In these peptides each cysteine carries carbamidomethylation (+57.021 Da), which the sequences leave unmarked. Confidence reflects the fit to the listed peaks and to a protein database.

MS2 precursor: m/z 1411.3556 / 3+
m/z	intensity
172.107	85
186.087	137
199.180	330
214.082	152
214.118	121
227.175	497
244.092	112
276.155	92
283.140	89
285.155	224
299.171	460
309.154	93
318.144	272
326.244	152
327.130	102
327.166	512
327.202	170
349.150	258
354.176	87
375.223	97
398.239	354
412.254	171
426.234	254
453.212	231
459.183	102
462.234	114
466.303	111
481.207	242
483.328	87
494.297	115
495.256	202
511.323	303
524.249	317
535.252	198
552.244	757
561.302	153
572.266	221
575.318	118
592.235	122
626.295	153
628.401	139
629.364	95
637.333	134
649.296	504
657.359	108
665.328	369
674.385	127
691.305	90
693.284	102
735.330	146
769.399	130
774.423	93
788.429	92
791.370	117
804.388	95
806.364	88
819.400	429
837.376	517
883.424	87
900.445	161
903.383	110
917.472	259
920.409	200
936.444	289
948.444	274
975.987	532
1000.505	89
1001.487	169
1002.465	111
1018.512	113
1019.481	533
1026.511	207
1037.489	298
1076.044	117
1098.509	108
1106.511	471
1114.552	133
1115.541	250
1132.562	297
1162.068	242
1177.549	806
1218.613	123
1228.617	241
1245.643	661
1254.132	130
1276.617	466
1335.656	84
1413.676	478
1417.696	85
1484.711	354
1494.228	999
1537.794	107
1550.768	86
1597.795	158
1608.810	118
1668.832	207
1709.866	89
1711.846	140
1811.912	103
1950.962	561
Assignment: ILVNAYNETNIPGYYAIGDVTPGQALAHVASAEGINCVEK
Confidence: probable, 90%
Formula: C187H291N49O61S; Calculated monoisotopic mass: 4231.0896 Da; Mass error: -10.5 ppm; Matched intensity: 70%
Assigned peaks: 186.087 = int NA, 199.180 = a2+, 214.118 = int VN, 227.175 = b2+, 244.092 = int NE, 276.155 = y2+, 283.140 = int PGQ, 285.155 = int VNA, 318.144 = int PGY, 326.244 = b3+, 327.202 = int LVN, 349.150 = int NAY, 354.176 = int PGQA, 375.223 = y3+, 398.239 = int LVNA, 426.234 = int TNIP, 459.183 = int NETN, 481.207 = int PGYY, 483.328 = a5+, 494.297 = b5-NH3+, 511.323 = b5+, 535.252 = y4+, 552.244 = int PGYYA, 649.296 = y5+, 657.359 = b6-NH3+, 665.328 = int PGYYAI, 674.385 = b6+, 788.429 = b7+, 819.400 = y7+, 900.445 = b8-NH3+, 917.472 = b8+, 948.444 = y8+, 975.987 = y19++, 1000.505 = b9-H2O+, 1001.487 = b9-NH3+, 1018.512 = b9+, 1019.481 = y9+, 1026.511 = y20++, 1076.044 = y21++, 1106.511 = y10+, 1114.552 = b10-H2O+, 1115.541 = b10-NH3+, 1132.562 = b10+, 1162.068 = y23++, 1177.549 = y11+, 1218.613 = y24++, 1228.617 = b11-NH3+, 1245.643 = b11+, 1254.132 = y25++, 1276.617 = y12+, 1335.656 = y26++, 1413.676 = y13+, 1484.711 = y14+, 1494.228 = y29++, 1550.768 = y30++, 1597.795 = y15+, 1668.832 = y16+, 1950.962 = y19+

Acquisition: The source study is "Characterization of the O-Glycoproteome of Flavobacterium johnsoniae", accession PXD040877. Sample organism: Flavobacterium johnsoniae UW101. Sample conditions: strain: UW101; extract: SDS-PAGE gel bands, trypsin digest. The peptides result from digestion with trypsin. MS/MS acquired on Orbitrap Fusion Lumos.